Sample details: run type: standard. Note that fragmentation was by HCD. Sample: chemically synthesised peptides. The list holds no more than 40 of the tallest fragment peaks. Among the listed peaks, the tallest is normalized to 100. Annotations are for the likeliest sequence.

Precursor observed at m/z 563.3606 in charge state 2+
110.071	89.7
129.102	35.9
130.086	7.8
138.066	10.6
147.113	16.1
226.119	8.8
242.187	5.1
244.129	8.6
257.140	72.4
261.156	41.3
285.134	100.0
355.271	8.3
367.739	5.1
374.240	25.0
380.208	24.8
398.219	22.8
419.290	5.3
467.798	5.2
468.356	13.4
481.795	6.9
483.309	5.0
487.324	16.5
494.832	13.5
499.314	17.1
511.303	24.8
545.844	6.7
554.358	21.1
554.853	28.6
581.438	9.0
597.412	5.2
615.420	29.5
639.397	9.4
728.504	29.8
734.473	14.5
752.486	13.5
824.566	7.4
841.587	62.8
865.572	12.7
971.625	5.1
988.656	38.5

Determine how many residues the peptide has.
9 residues.

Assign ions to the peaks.
147.113,y1+
261.156,y2+
374.240,y3+
487.324,y4+
615.420,y5+
728.504,y6+
841.587,y7+
988.656,y8+
494.832,y8++
285.134,b2+
398.219,b3+
511.303,b4+
639.397,b5+
752.486,b6+
865.572,b7+
129.102,y1-H2O+
130.086,y1-NH3+
244.129,y2-NH3+
824.566,y7-NH3+
971.625,y8-NH3+
380.208,b3-H2O+
734.473,b6-H2O+
367.739,b6-H2O++
481.795,b8-NH3++
257.140,a2+
483.309,a4+
554.358,parent-H2O++
554.853,parent-NH3++
242.187,int(IK)
355.271,int(LIK)
468.356,int(LIKI)
110.071,immonium H

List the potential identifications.
1. HFLIKILNK, firm, 99%